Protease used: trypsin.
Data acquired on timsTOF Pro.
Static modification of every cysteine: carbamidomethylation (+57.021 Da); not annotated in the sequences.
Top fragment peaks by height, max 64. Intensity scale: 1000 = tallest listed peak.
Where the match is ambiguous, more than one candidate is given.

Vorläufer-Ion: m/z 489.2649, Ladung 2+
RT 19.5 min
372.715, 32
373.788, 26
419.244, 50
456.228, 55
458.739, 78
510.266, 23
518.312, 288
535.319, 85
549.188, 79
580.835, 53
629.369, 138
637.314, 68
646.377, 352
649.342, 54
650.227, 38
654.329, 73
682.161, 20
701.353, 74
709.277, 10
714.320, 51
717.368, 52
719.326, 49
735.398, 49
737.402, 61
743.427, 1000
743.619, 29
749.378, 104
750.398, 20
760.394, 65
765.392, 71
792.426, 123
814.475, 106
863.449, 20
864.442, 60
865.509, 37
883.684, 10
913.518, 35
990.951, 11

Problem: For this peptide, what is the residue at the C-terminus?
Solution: Arginine, written R.

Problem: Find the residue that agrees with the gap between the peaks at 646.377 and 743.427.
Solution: The gap equals 97.050 and corresponds to proline (P), which has a residue mass of 97.053.

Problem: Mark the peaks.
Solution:
y3 +MLR 419.244
y4 +V 518.312
y5 +Q 646.377
y6 +P 743.427
y7 +A 814.475
internal PQVM 456.228

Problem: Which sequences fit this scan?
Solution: YAPQVMLR
P(correct): 99%

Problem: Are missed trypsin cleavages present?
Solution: No missed sites.

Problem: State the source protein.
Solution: C2 domain-containing protein (L917_01601, W2LYU8), residues 959 to 966 (shared; other genes: 2).